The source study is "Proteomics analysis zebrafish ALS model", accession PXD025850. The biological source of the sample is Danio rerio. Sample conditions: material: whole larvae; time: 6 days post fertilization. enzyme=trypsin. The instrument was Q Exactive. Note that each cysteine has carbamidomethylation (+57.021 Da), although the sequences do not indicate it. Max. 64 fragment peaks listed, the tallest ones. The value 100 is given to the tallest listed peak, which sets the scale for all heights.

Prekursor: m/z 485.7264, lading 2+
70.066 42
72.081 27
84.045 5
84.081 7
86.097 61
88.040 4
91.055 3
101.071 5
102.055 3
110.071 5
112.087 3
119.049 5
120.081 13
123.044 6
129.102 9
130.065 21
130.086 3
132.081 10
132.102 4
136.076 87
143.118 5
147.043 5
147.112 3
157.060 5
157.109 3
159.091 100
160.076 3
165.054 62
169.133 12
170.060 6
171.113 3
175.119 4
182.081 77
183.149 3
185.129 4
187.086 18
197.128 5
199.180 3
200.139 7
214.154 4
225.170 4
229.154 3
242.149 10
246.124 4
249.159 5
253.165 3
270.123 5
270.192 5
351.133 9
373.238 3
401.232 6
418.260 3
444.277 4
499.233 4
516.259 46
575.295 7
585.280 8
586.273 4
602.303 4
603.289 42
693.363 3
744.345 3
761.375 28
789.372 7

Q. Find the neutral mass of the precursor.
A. 969.438 Da, found by subtracting 1.00728 from the m/z and multiplying the difference by 2.

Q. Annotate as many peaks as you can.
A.
y1	182.08
b2	270.19
b3	401.23
b4	516.26
b5	603.29
b6	789.37
b2-NH3	253.17
b4-NH3	499.23
b5-H2O	585.28
a3	373.24
a5	575.30
a6	761.38
imm(L/I)	86.10
imm(D)	88.04
imm(R-NH3)	112.09
imm(Y)	136.08
imm(W)	159.09

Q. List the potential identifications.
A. RIMDSWY, 95%

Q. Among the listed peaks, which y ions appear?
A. y1.

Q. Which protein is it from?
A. Crystallin, gamma M2d6 (crygm2d6, A0A8M1MZY8), residues 169 to 175; number of other genes with the same peptide: 13.

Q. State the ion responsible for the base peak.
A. The ion imm(W) gives the peak at m/z 159.091; it corresponds to the immonium ion of tryptophan.